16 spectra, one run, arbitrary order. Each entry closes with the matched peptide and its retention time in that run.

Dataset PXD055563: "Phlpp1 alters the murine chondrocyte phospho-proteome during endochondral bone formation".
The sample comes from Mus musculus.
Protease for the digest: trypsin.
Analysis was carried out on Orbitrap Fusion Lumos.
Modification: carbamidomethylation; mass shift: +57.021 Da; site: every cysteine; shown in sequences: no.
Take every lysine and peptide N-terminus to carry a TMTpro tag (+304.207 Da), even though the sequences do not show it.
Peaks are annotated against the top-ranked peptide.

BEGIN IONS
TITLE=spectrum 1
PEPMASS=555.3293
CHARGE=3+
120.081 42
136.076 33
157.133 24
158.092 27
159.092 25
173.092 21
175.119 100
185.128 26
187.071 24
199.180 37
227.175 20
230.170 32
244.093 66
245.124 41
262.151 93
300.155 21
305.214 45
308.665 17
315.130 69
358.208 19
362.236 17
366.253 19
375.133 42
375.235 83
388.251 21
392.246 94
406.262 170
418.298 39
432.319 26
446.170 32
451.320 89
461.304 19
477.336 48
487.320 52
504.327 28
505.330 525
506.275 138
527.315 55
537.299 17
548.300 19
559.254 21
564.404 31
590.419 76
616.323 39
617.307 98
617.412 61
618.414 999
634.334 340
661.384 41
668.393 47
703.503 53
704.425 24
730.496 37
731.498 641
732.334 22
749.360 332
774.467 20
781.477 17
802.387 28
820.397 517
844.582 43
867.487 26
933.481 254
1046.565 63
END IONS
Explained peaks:
* 175.119 = y1
* 262.151 = y2
* 375.235 = y3
* 506.275 = y4
* 634.334 = y5
* 749.360 = y6
* 820.397 = y7
* 933.481 = y8
* 1046.565 = y9
* 406.262 = b1
* 505.330 = b2
* 618.414 = b3
* 731.498 = b4
* 844.582 = b5
* 158.092 = y1-NH3
* 245.124 = y2-NH3
* 358.208 = y3-NH3
* 616.323 = y5-H2O
* 617.307 = y5-NH3
* 308.665 = y5-H2O++
* 732.334 = y6-NH3
* 802.387 = y7-H2O
* 487.320 = b2-H2O
* 477.336 = a2
* 590.419 = a3
* 703.503 = a4
* 157.133 = internal LA-CO
* 185.128 = internal LA
* 187.071 = internal AD
* 199.180 = internal LL-CO
* 227.175 = internal LL
* 244.093 = internal DQ
* 300.155 = internal LAD
* 315.130 = internal ADQ
* 375.133 = internal DQM
* 446.170 = internal ADQM
* 305.214 = cleaved tag
Putative peptide: TVLLLADQMISR, very high, 99%
tR = 117.2 min

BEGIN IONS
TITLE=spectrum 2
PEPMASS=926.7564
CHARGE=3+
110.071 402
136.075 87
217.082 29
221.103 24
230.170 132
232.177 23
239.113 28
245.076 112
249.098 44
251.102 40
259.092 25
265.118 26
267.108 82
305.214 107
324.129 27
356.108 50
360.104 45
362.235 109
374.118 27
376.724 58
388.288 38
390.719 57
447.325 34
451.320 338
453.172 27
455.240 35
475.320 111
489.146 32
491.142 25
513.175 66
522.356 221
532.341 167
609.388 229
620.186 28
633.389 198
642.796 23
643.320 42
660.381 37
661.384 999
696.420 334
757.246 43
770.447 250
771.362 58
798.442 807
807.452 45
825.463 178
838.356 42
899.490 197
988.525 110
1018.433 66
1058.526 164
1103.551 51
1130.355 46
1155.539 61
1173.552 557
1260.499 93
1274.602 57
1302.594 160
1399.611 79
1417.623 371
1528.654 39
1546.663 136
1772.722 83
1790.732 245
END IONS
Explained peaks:
* 451.320 = y1
* 522.356 = y2
* 609.388 = y3
* 696.420 = y4
* 825.463 = y5
* 988.525 = y6
* 1103.551 = y7
* 362.235 = b1
* 475.320 = b2
* 532.341 = b3
* 661.384 = b4
* 798.442 = b5
* 1058.526 = b7
* 1173.552 = b8
* 1302.594 = b9
* 1417.623 = b10
* 1546.663 = b11
* 838.356 = b12++
* 1790.732 = b13
* 807.452 = y5-H2O
* 390.719 = b5-H2O++
* 455.240 = b6-H2O++
* 1155.539 = b8-H2O
* 642.796 = b9-H2O++
* 1399.611 = b10-H2O
* 1528.654 = b11-H2O
* 1772.722 = b13-H2O
* 447.325 = a2
* 633.389 = a4
* 770.447 = a5
* 1274.602 = a9
* 217.082 = internal ES
* 239.113 = internal EH-CO
* 245.076 = internal DE
* 249.098 = internal EH-H2O
* 259.092 = internal EE
* 267.108 = internal EH
* 324.129 = internal GEH
* 356.108 = internal EDE-H2O
* 360.104 = internal DED
* 374.118 = internal EDE
* 453.172 = internal GEHE
* 489.146 = internal DEDE
* 491.142 = internal MDED
* 513.175 = internal HEMD
* 110.071 = immonium H
* 136.075 = immonium Y
* 305.214 = cleaved tag
Putative peptide: GLGEHEMDEDEEDYESSAK, very high, 99%
tR = 61.0 min

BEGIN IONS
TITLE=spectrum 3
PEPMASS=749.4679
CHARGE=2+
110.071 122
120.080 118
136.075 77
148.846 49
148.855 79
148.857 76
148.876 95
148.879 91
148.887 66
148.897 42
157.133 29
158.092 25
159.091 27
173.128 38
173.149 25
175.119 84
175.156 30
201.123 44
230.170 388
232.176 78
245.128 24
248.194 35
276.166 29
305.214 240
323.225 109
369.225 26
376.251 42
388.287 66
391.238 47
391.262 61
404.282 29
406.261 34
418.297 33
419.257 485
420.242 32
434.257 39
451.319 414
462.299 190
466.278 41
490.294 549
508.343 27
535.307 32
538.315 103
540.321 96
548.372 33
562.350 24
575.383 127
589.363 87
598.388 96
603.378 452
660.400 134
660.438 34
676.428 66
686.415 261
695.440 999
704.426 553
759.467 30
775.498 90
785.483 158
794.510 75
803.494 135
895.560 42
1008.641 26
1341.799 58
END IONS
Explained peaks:
* 451.319 = y1
* 598.388 = y2
* 695.440 = y3
* 794.510 = y4
* 895.560 = y5
* 1008.641 = y6
* 419.257 = b1
* 490.294 = b2
* 603.378 = b3
* 704.426 = b4
* 803.494 = b5
* 686.415 = b4-H2O
* 785.483 = b5-H2O
* 391.262 = a1
* 462.299 = a2
* 575.383 = a3
* 676.428 = a4
* 775.498 = a5
* 173.128 = internal TV-CO
* 201.123 = internal TV
* 245.128 = internal PF
* 120.080 = immonium F
* 305.214 = cleaved tag
Putative peptide: NAITVPFK, very high, 99%
tR = 88.8 min

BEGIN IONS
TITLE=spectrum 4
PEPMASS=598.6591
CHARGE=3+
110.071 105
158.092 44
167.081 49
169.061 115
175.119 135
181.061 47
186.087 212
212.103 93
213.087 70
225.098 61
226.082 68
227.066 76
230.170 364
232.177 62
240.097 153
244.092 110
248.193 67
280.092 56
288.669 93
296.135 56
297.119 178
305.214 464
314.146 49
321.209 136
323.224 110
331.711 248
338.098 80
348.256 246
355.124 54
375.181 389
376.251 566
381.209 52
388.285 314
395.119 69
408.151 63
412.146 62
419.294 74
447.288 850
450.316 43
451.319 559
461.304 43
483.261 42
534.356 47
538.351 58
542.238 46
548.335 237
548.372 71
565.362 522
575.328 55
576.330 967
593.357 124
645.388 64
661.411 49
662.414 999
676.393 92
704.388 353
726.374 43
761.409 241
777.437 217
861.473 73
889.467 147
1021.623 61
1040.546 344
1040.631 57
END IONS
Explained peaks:
* 451.319 = y1
* 565.362 = y2
* 662.414 = y3
* 331.711 = y3++
* 777.437 = y4
* 376.251 = b1
* 447.288 = b2
* 576.330 = b3
* 704.388 = b4
* 761.409 = b5
* 889.467 = b6
* 645.388 = y3-NH3
* 348.256 = a1
* 419.294 = a2
* 548.335 = a3
* 676.393 = a4
* 861.473 = a6
* 158.092 = internal QG-CO
* 186.087 = internal QG
* 212.103 = internal PN
* 213.087 = internal DP
* 244.092 = internal QD
* 314.146 = internal QGQ
* 305.214 = cleaved tag
Putative peptide: AAEQGQQDPNK, very high, 99%
tR = 33.4 min

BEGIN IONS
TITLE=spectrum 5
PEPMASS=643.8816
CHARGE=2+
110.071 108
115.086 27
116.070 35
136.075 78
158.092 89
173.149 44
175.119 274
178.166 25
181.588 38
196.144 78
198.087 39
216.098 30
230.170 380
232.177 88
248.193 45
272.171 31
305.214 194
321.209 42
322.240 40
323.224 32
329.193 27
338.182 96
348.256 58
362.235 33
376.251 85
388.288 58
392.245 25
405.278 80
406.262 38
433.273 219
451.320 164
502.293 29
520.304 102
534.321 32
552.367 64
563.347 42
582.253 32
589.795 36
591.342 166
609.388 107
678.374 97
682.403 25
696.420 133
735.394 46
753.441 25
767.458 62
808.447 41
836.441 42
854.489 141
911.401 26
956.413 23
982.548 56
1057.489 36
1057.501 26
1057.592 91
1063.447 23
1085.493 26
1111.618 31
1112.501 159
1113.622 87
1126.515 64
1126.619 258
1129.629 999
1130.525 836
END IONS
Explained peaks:
* 451.320 = y1
* 552.367 = y2
* 609.388 = y3
* 696.420 = y4
* 767.458 = y5
* 854.489 = y6
* 433.273 = b1
* 520.304 = b2
* 591.342 = b3
* 678.374 = b4
* 735.394 = b5
* 836.441 = b6
* 502.293 = b2-H2O
* 405.278 = a1
* 563.347 = a3
* 808.447 = a6
* 198.087 = internal ASG-H2O
* 216.098 = internal ASG
* 305.214 = cleaved tag
Putative peptide: QSASGTK, very high, 99%
tR = 28.9 min

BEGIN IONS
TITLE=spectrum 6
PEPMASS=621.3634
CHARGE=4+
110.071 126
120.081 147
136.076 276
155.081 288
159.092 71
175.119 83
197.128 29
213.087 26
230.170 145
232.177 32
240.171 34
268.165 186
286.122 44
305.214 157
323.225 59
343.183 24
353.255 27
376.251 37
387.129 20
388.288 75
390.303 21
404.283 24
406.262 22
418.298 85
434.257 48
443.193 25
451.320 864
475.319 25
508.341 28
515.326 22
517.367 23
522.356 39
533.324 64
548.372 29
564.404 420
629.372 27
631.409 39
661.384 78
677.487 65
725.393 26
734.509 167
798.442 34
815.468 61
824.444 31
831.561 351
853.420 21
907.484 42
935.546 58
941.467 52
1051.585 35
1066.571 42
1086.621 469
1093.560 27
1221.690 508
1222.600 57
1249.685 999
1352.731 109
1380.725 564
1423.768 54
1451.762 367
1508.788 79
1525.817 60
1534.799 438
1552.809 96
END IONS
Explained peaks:
* 451.320 = y1
* 564.404 = y2
* 677.487 = y3
* 734.509 = y4
* 831.561 = y5
* 376.251 = b1
* 815.468 = b5
* 1086.621 = b8
* 1249.685 = b9
* 1380.725 = b10
* 1451.762 = b11
* 1552.809 = b12
* 515.326 = b2-NH3
* 798.442 = b5-NH3
* 1534.799 = b12-H2O
* 1221.690 = a9
* 1352.731 = a10
* 1423.768 = a11
* 155.081 = internal PG
* 197.128 = internal VP
* 268.165 = internal PGL
* 136.076 = immonium Y
* 305.214 = cleaved tag
Putative peptide: ARPGEITGYMATVPGLLK, very high, 99%
tR = 101.7 min

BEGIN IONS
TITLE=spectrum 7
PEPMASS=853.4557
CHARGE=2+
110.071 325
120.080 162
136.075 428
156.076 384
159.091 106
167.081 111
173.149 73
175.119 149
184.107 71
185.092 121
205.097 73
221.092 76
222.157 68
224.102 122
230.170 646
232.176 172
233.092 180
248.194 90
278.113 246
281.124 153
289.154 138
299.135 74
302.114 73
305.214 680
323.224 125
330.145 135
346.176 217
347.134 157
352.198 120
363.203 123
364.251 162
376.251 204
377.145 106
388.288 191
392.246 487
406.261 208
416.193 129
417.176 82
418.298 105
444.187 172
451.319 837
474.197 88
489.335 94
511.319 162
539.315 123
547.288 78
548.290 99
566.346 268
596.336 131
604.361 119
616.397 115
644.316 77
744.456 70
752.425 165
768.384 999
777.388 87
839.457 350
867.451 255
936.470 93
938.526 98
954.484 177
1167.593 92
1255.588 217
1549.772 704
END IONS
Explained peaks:
* 451.319 = y1
* 566.346 = y2
* 752.425 = y3
* 839.457 = y4
* 938.526 = y5
* 1167.593 = y8
* 392.246 = b1
* 539.315 = b2
* 596.336 = b3
* 768.384 = b5
* 867.451 = b6
* 954.484 = b7
* 1255.588 = b9
* 936.470 = b7-H2O
* 364.251 = a1
* 511.319 = a2
* 377.145 = internal FGGD
* 120.080 = immonium F
* 159.091 = immonium W
* 305.214 = cleaved tag
Putative peptide: SFGGDVSWDK, very high, 99%
tR = 81.7 min

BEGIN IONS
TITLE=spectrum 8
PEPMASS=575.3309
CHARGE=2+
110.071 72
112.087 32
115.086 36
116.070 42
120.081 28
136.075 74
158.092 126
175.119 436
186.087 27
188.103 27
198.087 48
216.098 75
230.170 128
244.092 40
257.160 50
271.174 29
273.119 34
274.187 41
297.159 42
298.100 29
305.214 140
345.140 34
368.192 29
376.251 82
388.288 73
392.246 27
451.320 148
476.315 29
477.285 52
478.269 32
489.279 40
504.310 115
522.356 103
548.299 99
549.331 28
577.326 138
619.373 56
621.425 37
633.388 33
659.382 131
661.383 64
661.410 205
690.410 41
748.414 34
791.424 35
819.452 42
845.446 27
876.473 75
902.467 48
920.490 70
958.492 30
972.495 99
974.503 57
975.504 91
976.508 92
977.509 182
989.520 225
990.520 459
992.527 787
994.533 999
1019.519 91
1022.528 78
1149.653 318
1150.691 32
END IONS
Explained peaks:
* 175.119 = y1
* 274.187 = y2
* 489.279 = y4
* 659.382 = y6
* 548.299 = b3
* 661.383 = b4
* 748.414 = b5
* 876.473 = b6
* 158.092 = y1-NH3
* 257.160 = y2-NH3
* 633.388 = a4
* 1149.653 = precursor
* 112.087 = immonium R-NH3
* 305.214 = cleaved tag
Putative peptide: GEGISQVR, very high, 98%
tR = 37.6 min

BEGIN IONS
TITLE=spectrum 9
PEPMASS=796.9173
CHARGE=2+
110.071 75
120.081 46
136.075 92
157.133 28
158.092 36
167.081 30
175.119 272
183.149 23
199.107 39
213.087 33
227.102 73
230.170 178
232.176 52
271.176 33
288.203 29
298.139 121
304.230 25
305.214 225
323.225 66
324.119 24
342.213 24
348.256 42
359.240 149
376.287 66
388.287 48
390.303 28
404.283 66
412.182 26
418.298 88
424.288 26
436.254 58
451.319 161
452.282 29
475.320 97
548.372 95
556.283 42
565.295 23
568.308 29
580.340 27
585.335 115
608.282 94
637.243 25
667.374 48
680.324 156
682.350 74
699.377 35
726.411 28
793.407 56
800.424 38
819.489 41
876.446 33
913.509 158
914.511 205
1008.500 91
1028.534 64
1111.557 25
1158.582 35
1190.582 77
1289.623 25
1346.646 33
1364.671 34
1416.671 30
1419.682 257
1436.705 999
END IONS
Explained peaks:
* 175.119 = y1
* 288.203 = y2
* 359.240 = y3
* 585.335 = y5
* 699.377 = y6
* 800.424 = y7
* 913.509 = y8
* 1028.534 = y9
* 436.254 = b1
* 565.295 = b2
* 680.324 = b3
* 793.407 = b4
* 1008.500 = b6
* 158.092 = y1-NH3
* 271.176 = y2-NH3
* 342.213 = y3-NH3
* 568.308 = y5-NH3
* 682.350 = y6-NH3
* 876.446 = b5-H2O
* 298.139 = internal PEA
* 412.182 = internal NPEA
* 305.214 = cleaved tag
Putative peptide: MEDLTNPEAIR, very high, 99%
tR = 76.5 min

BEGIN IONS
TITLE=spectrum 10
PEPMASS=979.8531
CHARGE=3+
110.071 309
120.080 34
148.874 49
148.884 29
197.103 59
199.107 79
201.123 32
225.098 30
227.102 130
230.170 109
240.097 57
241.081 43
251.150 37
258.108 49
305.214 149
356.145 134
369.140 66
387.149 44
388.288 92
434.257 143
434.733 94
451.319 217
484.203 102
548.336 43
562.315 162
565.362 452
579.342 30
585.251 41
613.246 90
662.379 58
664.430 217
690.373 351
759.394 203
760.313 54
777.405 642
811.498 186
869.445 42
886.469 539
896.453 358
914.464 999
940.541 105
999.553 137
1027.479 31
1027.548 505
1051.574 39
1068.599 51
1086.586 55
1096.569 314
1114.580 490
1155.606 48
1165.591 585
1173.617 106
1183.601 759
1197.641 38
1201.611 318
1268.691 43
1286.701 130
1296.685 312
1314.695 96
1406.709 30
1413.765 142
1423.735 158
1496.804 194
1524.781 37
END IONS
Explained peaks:
* 451.319 = y1
* 565.362 = y2
* 664.430 = y3
* 811.498 = y4
* 940.541 = y5
* 1068.599 = y6
* 1197.641 = y7
* 1423.735 = y9
* 1524.781 = y10
* 434.257 = b1
* 562.315 = b2
* 690.373 = b3
* 777.405 = b4
* 914.464 = b5
* 1027.548 = b6
* 1114.580 = b7
* 1201.611 = b8
* 1314.695 = b9
* 1413.765 = b10
* 548.336 = y2-NH3
* 1051.574 = y6-NH3
* 1406.709 = y9-NH3
* 759.394 = b4-H2O
* 896.453 = b5-H2O
* 1096.569 = b7-H2O
* 1183.601 = b8-H2O
* 1296.685 = b9-H2O
* 1496.804 = b11-H2O
* 662.379 = a3
* 886.469 = a5
* 999.553 = a6
* 1086.586 = a7
* 1173.617 = a8
* 1286.701 = a9
* 197.103 = internal SH-CO
* 199.107 = internal TP
* 201.123 = internal LS
* 225.098 = internal SH
* 227.102 = internal PE
* 240.097 = internal EQ-H2O
* 251.150 = internal HL
* 258.108 = internal EQ
* 356.145 = internal PEE
* 369.140 = internal EEQ-H2O
* 387.149 = internal EEQ
* 484.203 = internal PEEQ
* 613.246 = internal PEEQE
* 760.313 = internal PEEQEF
* 110.071 = immonium H
* 120.080 = immonium F
* 305.214 = cleaved tag
Putative peptide: EQQSHLSSIVTPEEQEFVNK, very high, 99%
tR = 81.7 min

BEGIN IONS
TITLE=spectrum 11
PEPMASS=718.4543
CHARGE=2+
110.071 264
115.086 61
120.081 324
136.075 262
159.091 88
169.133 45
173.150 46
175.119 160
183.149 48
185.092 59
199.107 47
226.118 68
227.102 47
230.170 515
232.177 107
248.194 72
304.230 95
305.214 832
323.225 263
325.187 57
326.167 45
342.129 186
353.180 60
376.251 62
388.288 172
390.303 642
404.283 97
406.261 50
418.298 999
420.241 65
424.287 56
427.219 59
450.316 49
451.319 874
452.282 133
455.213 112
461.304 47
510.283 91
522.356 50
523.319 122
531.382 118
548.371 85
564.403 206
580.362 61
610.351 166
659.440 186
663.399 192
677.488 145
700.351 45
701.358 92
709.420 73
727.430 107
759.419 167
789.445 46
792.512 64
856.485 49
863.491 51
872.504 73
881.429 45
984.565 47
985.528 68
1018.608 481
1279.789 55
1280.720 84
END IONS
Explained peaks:
* 451.319 = y1
* 564.403 = y2
* 677.488 = y3
* 792.512 = y4
* 1018.608 = y6
* 418.298 = b1
* 759.419 = b4
* 872.504 = b5
* 390.303 = a1
* 342.129 = internal PED
* 455.213 = internal PEDI
* 305.214 = cleaved tag
Putative peptide: IPEDILK, very high, 99%
tR = 95.2 min

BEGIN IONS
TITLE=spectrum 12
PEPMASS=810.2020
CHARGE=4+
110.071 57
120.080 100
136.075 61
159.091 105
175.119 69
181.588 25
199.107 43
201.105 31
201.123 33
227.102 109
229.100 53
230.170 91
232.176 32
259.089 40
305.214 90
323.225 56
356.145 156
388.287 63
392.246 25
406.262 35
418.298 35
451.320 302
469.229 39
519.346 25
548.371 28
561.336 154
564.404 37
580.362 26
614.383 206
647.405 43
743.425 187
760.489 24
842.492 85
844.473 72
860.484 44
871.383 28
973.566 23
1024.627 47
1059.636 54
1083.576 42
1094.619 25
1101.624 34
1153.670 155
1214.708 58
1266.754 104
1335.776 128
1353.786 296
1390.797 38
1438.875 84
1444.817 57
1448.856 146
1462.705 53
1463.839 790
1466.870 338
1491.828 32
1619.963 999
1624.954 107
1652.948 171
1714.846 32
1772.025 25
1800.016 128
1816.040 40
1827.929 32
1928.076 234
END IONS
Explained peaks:
* 451.320 = y1
* 614.383 = y2
* 743.425 = y3
* 842.492 = y4
* 392.246 = b1
* 1024.627 = b4
* 1153.670 = b5
* 1266.754 = b6
* 1353.786 = b7
* 1466.870 = b8
* 1652.948 = b9
* 1800.016 = b10
* 1928.076 = b11
* 1335.776 = b7-H2O
* 1448.856 = b8-H2O
* 1438.875 = a8
* 1624.954 = a9
* 1772.025 = a10
* 199.107 = internal PE-CO
* 201.123 = internal IS
* 227.102 = internal PE
* 356.145 = internal PEE
* 469.229 = internal PEEL
* 120.080 = immonium F
* 136.075 = immonium Y
* 159.091 = immonium W
* 305.214 = cleaved tag
Putative peptide: SAEKEISLWFQPEELVEYK, very high, 99%
tR = 118.6 min

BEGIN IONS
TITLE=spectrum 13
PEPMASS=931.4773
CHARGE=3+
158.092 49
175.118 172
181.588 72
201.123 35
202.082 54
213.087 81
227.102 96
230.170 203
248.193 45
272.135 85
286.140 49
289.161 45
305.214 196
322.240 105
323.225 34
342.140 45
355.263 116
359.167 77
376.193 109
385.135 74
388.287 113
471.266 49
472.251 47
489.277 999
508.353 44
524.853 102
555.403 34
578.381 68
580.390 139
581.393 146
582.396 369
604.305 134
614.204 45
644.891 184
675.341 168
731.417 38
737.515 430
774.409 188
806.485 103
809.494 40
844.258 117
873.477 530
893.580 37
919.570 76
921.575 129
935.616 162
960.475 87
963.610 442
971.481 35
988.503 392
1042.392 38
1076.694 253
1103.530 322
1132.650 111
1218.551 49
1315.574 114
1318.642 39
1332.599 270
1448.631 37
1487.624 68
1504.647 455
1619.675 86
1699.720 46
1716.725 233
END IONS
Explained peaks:
* 175.118 = y1
* 289.161 = y2
* 376.193 = y3
* 489.277 = y4
* 604.305 = y5
* 675.341 = y6
* 774.409 = y7
* 873.477 = y8
* 988.503 = y9
* 1103.530 = y10
* 1218.551 = y11
* 1332.599 = y12
* 1504.647 = y14
* 1619.675 = y15
* 1716.725 = y16
* 737.515 = b1
* 963.610 = b3
* 1076.694 = b4
* 644.891 = b6++
* 960.475 = b12++
* 158.092 = y1-NH3
* 272.135 = y2-NH3
* 359.167 = y3-NH3
* 471.266 = y4-H2O
* 472.251 = y4-NH3
* 971.481 = y9-NH3
* 1315.574 = y12-NH3
* 1487.624 = y14-NH3
* 935.616 = a3
* 201.123 = internal IS
* 202.082 = internal SN
* 213.087 = internal PD
* 227.102 = internal PE
* 286.140 = internal VAD
* 385.135 = internal PDGD
* 614.204 = internal PDGDND
* 305.214 = cleaved tag
Putative peptide: KPELPDGDNDDDVVADISNR, very high, 99%
tR = 81.3 min

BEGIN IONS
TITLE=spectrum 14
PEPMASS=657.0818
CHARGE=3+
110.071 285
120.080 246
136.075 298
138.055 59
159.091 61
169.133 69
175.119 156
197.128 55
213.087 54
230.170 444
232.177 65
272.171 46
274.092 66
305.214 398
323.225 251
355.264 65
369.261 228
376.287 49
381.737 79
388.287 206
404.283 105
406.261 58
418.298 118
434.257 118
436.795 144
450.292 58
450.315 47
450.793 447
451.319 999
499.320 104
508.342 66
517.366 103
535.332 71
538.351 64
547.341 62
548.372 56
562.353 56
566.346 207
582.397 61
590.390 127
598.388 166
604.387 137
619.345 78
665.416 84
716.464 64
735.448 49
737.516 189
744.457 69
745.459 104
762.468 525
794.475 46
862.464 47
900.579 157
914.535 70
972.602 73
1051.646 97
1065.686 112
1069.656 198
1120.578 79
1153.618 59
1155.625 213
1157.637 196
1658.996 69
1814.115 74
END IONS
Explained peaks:
* 451.319 = y1
* 566.346 = y2
* 665.416 = y3
* 762.468 = y4
* 381.737 = y4++
* 972.602 = y6
* 1069.656 = y7
* 535.332 = y7++
* 737.516 = b1
* 369.261 = b1++
* 900.579 = b2
* 450.793 = b2++
* 499.320 = b3++
* 604.387 = b5++
* 744.457 = y4-H2O
* 1051.646 = y7-H2O
* 169.133 = internal PV-CO
* 197.128 = internal PV
* 619.345 = internal PPLPVD
* 136.075 = immonium Y
* 305.214 = cleaved tag
Putative peptide: KYPPLPVDK, very high, 99%
tR = 77.5 min

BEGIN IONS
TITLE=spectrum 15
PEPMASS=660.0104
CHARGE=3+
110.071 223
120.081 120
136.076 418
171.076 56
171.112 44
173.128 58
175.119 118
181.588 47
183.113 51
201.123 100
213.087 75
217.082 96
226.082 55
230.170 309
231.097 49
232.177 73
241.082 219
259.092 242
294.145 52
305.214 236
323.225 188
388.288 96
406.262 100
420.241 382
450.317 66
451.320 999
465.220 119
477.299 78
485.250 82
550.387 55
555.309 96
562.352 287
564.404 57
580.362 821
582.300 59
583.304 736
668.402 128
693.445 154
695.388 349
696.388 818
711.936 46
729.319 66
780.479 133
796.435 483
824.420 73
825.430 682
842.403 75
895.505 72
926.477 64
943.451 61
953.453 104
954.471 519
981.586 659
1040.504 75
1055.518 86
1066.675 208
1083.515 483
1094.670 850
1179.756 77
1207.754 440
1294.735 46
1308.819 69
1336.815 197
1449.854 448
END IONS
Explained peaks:
* 451.320 = y1
* 580.362 = y2
* 695.388 = y3
* 796.435 = y4
* 895.505 = y5
* 420.241 = b1
* 583.304 = b2
* 696.388 = b3
* 825.430 = b4
* 954.471 = b5
* 1083.515 = b6
* 562.352 = y2-H2O
* 555.309 = a2
* 926.477 = a5
* 1055.518 = a6
* 173.128 = internal VT-CO
* 183.113 = internal VT-H2O
* 201.123 = internal VT
* 217.082 = internal TD
* 231.097 = internal EE-CO
* 241.082 = internal EE-H2O
* 259.092 = internal EE
* 136.076 = immonium Y
* 305.214 = cleaved tag
Putative peptide: DYIEEEVTDEK, very high, 99%
tR = 77.7 min

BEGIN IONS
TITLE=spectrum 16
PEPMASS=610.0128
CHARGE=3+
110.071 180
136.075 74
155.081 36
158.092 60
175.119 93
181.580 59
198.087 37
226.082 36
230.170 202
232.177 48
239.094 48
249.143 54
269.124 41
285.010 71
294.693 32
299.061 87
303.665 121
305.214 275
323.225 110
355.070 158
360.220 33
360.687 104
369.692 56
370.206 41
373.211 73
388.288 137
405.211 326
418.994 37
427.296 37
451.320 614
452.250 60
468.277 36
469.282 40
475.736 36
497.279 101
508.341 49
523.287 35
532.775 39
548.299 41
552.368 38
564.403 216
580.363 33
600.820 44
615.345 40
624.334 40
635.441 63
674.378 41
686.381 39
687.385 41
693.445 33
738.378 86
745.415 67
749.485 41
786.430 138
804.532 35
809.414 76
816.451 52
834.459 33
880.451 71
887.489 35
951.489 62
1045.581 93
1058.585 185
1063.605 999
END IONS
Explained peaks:
* 451.320 = y1
* 564.403 = y2
* 635.441 = y3
* 749.485 = y4
* 452.250 = b1
* 523.287 = b2
* 624.334 = b3
* 738.378 = b4
* 809.414 = b5
* 880.451 = b6
* 951.489 = b7
* 674.378 = b4-CH4SO
* 745.415 = b5-CH4SO
* 816.451 = b6-CH4SO
* 887.489 = b7-CH4SO
* 305.214 = cleaved tag
Putative peptide: M(+15.99)ATNAAAQNAIK, very high, 99%
tR = 51.5 min